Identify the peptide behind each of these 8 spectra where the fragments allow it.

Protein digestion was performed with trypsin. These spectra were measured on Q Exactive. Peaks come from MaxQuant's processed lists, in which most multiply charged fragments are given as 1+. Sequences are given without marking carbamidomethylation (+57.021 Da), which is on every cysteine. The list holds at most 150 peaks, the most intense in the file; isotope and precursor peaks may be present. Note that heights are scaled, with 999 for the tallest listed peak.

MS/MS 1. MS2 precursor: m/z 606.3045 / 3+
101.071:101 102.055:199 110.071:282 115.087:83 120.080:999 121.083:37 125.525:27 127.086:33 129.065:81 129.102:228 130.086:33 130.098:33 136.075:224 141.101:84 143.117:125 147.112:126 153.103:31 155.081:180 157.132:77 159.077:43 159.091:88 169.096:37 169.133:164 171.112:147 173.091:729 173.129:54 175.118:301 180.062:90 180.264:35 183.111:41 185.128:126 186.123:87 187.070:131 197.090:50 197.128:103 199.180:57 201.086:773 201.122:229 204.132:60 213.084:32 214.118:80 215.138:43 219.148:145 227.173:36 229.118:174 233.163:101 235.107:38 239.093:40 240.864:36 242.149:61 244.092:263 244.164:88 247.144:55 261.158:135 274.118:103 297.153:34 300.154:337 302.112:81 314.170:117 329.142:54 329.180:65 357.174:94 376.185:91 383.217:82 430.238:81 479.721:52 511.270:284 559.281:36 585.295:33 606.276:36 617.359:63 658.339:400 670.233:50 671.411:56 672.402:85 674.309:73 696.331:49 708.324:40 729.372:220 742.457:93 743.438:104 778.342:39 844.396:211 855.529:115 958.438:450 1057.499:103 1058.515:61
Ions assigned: 175.118 is y1+, 383.217 is y3+, 511.270 is y5+, 658.339 is y6+, 729.372 is y7+, 844.396 is y8+, 958.438 is y9+, 479.721 is y9++, 1057.499 is y10+, 201.086 is b2+, 314.170 is b3+, 708.324 is y13-NH3++, 173.091 is a2+, 101.071 is int GA-CO, 129.065 is int GA, 157.132 is int LA-CO, 159.077 is int AD-CO, 185.128 is int LA, 186.123 is int VN-CO, 187.070 is int AD, 201.122 is int DL-CO, 214.118 is int VN, 219.148 is int FV-CO, 229.118 is int DL, 233.163 is int LF-CO, 247.144 is int FV, 261.158 is int LF, 300.154 is int LAD, 329.142 is int VND, 376.185 is int DLF, 102.055 is imm E, 110.071 is imm H, 120.080 is imm F, 121.083 is imm F M+1
Candidate: AELADLFVNDAFGAAHR (99%)
Elemental formula: C81H121N23O25
Monoisotopic mass: 1815.8904 Da
Matched intensity: 64%
Order taken from the database: A1-E2, A4-F7, G13-A14, A15-H16

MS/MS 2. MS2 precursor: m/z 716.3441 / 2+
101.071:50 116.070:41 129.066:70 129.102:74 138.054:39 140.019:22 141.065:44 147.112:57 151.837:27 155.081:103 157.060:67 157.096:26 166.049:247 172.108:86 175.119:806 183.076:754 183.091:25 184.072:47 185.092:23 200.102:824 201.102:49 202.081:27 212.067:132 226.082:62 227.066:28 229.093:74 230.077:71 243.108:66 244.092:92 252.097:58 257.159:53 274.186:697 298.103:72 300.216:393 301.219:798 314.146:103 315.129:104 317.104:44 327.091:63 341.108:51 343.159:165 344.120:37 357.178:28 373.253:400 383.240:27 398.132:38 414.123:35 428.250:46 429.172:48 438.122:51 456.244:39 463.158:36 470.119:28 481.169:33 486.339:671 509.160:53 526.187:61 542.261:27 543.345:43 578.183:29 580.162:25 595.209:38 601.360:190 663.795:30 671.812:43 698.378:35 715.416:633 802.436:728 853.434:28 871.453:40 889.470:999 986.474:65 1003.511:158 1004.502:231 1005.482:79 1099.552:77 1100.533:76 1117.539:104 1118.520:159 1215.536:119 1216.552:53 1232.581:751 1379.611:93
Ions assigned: 175.119 is y1+, 274.186 is y2+, 373.253 is y3+, 486.339 is y4+, 601.360 is y5+, 802.436 is y7+, 889.470 is y8+, 1003.511 is y9+, 1232.581 is y11+, 200.102 is b2+, 315.129 is b3+, 429.172 is b4+, 257.159 is y2-NH3+, 698.378 is y6-NH3+, 871.453 is y8-H2O+, 986.474 is y9-NH3+, 1099.552 is y10-H2O+, 1100.533 is y10-NH3+, 671.812 is y12-H2O++, 183.076 is b2-NH3+, 298.103 is b3-NH3+, 526.187 is b5-NH3+, 172.108 is a2+, 184.072 is int NS-H2O, 202.081 is int NS, 229.093 is int NN, 230.077 is int N(+0.98)N, 244.092 is int QN(+0.98), 343.159 is int NDL, 344.120 is int N(+0.98)NN, 101.071 is imm Q
Candidate: AQN(+0.98)NNSSNDLVVR (90%); alternatively AQNN(+0.98)NSSNDLVVR (10%)
Elemental formula: C56H94N20O24
Monoisotopic mass: 1430.6750 Da
Matched intensity: 63%
Order taken from the database: A1-Q2, S7-N8

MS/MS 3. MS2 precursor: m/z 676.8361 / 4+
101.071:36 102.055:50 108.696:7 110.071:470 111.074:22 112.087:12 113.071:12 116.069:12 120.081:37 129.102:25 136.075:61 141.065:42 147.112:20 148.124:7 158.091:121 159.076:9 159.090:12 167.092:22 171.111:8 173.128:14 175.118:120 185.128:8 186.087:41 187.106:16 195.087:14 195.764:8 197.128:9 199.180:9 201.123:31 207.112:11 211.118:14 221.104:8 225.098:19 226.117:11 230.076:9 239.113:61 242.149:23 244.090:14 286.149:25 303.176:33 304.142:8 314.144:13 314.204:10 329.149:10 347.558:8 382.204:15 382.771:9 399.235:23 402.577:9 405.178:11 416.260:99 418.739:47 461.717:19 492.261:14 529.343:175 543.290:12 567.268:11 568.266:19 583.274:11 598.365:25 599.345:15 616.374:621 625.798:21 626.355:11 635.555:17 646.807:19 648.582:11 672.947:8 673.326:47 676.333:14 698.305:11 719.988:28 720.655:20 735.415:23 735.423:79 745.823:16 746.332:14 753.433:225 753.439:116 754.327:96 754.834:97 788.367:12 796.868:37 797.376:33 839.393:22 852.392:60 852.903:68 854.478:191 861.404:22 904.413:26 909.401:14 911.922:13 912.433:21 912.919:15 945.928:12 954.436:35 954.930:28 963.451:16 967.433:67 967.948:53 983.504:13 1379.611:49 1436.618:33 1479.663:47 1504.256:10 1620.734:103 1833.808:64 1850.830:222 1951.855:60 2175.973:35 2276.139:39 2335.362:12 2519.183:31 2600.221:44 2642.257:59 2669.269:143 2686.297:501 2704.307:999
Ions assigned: 175.118 is y1+, 303.176 is y2+, 416.260 is y3+, 529.343 is y4+, 616.374 is y5+, 753.439 is y6+, 854.478 is y7+, 492.261 is y8++, 186.087 is b2+, 314.144 is b3+, 1379.611 is b13+, 1436.618 is b14+, 1620.734 is b16+, 1850.830 is b18+, 2175.973 is b21+, 399.235 is y3-NH3+, 598.365 is y5-H2O+, 599.345 is y5-NH3+, 735.423 is y6-H2O+, 418.739 is y7-H2O++, 1833.808 is b18-NH3+, 158.091 is a2+, 286.149 is a3+, 2704.307 is parent+, 171.111 is int GI, 173.128 is int IS-CO, 185.128 is int AL, 201.123 is int IS, 211.118 is int TH-CO, 221.104 is int TH-H2O, 225.098 is int HS, 239.113 is int TH, 242.149 is int IQ, 314.204 is int ISL, 101.071 is imm Q, 102.055 is imm E, 110.071 is imm H, 112.087 is imm R-NH3, 111.074 is imm H M+1
Candidate: NAQDGISLIQTAEGALTETHSILQR with a calcium ion in place of two protons (+37.947 Da) (unlocalised) (90%)

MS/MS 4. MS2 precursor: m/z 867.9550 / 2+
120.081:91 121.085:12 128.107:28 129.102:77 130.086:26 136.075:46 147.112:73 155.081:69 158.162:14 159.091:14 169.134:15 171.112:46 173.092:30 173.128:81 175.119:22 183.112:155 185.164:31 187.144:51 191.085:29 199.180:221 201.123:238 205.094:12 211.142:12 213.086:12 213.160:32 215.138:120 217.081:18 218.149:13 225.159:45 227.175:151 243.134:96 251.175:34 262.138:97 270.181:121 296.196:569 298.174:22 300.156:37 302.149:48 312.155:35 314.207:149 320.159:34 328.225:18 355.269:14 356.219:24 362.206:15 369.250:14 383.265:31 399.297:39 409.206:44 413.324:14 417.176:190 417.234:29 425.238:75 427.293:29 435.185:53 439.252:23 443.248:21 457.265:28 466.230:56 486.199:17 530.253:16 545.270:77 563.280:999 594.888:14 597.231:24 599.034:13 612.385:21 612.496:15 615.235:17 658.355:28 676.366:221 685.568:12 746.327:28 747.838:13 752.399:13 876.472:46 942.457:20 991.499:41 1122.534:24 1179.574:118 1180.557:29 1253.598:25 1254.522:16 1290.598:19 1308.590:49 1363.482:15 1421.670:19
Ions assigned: no ion series assigned
Candidate: none found

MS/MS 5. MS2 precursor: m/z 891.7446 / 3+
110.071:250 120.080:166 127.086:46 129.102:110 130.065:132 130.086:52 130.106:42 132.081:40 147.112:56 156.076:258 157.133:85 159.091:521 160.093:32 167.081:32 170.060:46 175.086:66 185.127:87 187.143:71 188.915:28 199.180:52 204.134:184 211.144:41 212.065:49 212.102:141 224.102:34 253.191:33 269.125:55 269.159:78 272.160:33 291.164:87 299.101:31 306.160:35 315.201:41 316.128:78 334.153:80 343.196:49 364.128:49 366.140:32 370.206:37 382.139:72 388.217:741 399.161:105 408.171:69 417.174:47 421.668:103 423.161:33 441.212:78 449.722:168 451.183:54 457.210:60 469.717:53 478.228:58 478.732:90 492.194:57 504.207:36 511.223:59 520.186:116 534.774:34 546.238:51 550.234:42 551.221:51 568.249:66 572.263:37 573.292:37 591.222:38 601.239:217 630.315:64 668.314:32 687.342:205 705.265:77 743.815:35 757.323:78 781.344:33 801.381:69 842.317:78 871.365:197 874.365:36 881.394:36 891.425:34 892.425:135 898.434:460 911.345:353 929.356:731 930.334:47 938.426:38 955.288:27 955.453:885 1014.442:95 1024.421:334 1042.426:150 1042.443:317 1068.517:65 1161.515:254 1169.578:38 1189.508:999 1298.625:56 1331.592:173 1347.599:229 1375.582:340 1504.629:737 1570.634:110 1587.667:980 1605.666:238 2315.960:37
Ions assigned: 147.112 is y1+, 204.134 is y2+, 291.164 is y3+, 388.217 is y4+, 573.292 is y6+, 630.315 is y7+, 687.342 is y8+, 801.381 is y9+, 898.434 is y10+, 449.722 is y10++, 955.453 is y11+, 478.228 is y11++, 534.774 is y12++, 1169.578 is y13+, 1298.625 is y14+, 212.065 is b2+, 520.186 is b6+, 591.222 is b7+, 705.265 is b8+, 842.317 is b9+, 421.668 is b9++, 929.356 is b10+, 1042.443 is b11+, 1189.508 is b12+, 1375.582 is b13+, 1504.629 is b14+, 1605.666 is b15+, 129.102 is y1-H2O+, 130.086 is y1-NH3+, 370.206 is y4-H2O+, 881.394 is y10-NH3+, 441.212 is y10-NH3++, 938.426 is y11-NH3+, 469.717 is y11-NH3++, 1068.517 is y21-H2O++, 911.345 is b10-H2O+, 1024.421 is b11-H2O+, 743.815 is b14-H2O++, 1587.667 is b15-H2O+, 492.194 is a6+, 1014.442 is a11+, 1161.515 is a12+, 212.102 is int PN, 269.125 is int GPN, 272.160 is int TIG, 306.160 is int FW-CO, 316.128 is int WE, 334.153 is int FW, 399.161 is int WET-H2O, 417.174 is int WET, 511.223 is int PNGGGQ, 110.071 is imm H, 120.080 is imm F, 159.091 is imm W, 160.093 is imm W M+1
Candidate: N(-17.03)NGGGHANHSLFWETIGPNGGGQPSGK (30%); alternatively NN(-17.03)GGGHANHSLFWETIGPNGGGQPSGK (30%); alternatively NNGGGHAN(-17.03)HSLFWETIGPNGGGQPSGK (10%)

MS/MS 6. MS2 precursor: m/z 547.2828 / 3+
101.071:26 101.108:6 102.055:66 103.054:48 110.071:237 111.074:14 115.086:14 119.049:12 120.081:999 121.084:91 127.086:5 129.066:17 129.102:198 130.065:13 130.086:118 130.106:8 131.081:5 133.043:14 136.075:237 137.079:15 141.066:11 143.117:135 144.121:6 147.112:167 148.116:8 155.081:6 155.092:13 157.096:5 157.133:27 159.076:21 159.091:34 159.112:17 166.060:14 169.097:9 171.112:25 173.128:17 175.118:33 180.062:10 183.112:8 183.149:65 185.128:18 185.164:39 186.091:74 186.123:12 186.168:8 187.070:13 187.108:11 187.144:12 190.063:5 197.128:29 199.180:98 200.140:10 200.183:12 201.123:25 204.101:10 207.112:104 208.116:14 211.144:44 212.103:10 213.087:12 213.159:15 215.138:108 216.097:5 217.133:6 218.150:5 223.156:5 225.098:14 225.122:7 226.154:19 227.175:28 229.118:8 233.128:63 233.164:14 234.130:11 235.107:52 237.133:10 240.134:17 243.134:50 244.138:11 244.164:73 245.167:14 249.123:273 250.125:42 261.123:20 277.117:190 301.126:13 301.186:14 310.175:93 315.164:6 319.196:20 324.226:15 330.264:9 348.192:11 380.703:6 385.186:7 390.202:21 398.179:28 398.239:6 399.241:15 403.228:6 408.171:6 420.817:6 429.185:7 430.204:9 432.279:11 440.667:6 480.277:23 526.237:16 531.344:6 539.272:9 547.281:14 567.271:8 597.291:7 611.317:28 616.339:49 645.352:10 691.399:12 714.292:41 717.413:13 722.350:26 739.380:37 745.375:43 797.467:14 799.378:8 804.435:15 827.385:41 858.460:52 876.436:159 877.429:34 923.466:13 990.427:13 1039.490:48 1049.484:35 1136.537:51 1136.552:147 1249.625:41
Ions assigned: 147.112 is y1+, 310.175 is y2+, 480.277 is y4+, 611.317 is y5+, 739.380 is y6+, 876.436 is y7+, 1039.490 is y8+, 1136.552 is y9+, 1249.625 is y10+, 277.117 is b2+, 390.202 is b3+, 129.102 is y1-H2O+, 130.086 is y1-NH3+, 722.350 is y6-NH3+, 249.123 is a2+, 143.117 is int GI-CO, 171.112 is int GI, 183.149 is int LP-CO, 199.180 is int IL-CO, 211.144 is int LP, 215.138 is int EI-CO, 225.122 is int EI-H2O, 227.175 is int IL, 233.128 is int PY-CO, 243.134 is int EI, 261.123 is int PY, 301.126 is int YH, 324.226 is int ILP, 398.179 is int PYH, 429.185 is int YHQ, 526.237 is int PYHQ, 101.071 is imm Q, 101.108 is imm K, 102.055 is imm E, 110.071 is imm H, 120.081 is imm F, 136.075 is imm Y, 111.074 is imm H M+1, 121.084 is imm F M+1, 130.106 is y1-H2O+ M+1, 137.079 is imm Y M+1, 144.121 is int GI-CO M+1, 148.116 is y1+ M+1, 200.183 is int IL-CO M+1, 234.130 is int PY-CO M+1, 244.138 is int EI M+1, 250.125 is a2+ M+1
Candidate: FEILPYHQMGIYK via the M+1 peak (99%)
Elemental formula: C79H115N17O19S
Monoisotopic mass: 1637.8276 Da
Matched intensity: 71%
Order taken from the database: F1-E2, G10-I11

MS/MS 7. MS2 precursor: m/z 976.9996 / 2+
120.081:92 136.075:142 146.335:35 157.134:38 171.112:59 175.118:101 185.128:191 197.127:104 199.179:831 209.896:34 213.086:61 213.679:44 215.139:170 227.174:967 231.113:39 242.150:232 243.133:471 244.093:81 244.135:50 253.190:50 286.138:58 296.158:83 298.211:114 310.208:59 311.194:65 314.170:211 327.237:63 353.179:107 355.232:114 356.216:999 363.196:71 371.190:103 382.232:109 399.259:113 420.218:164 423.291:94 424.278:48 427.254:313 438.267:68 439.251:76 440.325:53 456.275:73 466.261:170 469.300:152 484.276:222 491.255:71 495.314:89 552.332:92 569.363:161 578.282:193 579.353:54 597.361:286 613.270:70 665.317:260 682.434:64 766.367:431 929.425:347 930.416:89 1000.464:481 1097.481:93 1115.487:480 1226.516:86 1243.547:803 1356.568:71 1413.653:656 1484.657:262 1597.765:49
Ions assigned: 175.118 is y1+, 766.367 is y6+, 185.128 is b2+, 298.211 is b3+, 427.254 is b4+, 484.276 is b5+, 597.361 is b6+, 466.261 is b5-H2O+, 579.353 is b6-H2O+, 157.134 is a2+, 399.259 is a4+, 569.363 is a6+, 136.075 is imm Y
Candidate: AIIEGIMLDVMYEVP(+15.99)SR via the M+1 peak (35%); alternatively AIIEGIMLDVM(+15.99)YEVPSR via the M+1 peak (10%)

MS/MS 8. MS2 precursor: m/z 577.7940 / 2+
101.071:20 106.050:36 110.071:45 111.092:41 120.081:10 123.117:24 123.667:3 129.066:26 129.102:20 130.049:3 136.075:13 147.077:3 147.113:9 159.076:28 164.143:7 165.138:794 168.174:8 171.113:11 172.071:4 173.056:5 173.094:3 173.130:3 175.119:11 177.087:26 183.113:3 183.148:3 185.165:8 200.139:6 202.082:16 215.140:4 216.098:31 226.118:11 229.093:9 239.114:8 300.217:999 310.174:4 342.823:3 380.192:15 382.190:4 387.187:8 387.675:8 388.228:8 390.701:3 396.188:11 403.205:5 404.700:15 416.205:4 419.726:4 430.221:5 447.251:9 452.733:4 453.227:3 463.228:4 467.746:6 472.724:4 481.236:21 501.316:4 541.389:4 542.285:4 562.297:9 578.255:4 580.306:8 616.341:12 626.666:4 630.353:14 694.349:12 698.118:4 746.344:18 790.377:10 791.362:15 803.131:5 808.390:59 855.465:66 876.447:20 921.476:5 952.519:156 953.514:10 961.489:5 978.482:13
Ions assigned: 106.050 is y1+, 177.087 is y2+, 380.192 is b3+, 481.236 is b4+, 580.306 is b5+, 694.349 is b6+, 808.390 is b7+, 404.700 is b7++, 921.476 is b8+, 978.482 is b9+, 159.076 is y2-H2O+, 216.098 is y3-H2O+, 463.228 is b4-H2O+, 562.297 is b5-H2O+, 790.377 is b7-H2O+, 791.362 is b7-NH3+, 396.188 is b7-NH3++, 452.733 is b8-NH3++, 215.140 is a2+, 110.071 is imm H
Candidate: LEHTVNNLGAS (90%)
Elemental formula: C48H79N15O18
Monoisotopic mass: 1153.5728 Da
Matched intensity: 13%
Order taken from the database: L1-H3